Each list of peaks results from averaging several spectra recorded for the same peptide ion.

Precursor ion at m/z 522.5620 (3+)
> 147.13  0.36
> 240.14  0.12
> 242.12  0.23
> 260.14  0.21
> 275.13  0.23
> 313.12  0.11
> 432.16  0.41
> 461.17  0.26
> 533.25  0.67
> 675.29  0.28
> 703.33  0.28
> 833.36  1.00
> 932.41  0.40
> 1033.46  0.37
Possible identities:
- FHSDESNESTDGLK - very likely
Formula: C64H96N18O28 | Theoretical neutral mass: 1564.6641 Da | Order taken from the database: F1-S6, N7-S9, T10-G12
Fragment ions: y1 at 147.13 | y2-H2O at 242.12 | y2 at 260.14 | y4 or y8^2 at 432.16 | y5 at 533.25 | a6 at 675.29 | b6 at 703.33 | b9 at 1033.46

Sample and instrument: Sampled organism(s): Zea mays. The peptide ions were fragmented by HCD. Expect fragment mass errors of up to 0.5 m/z.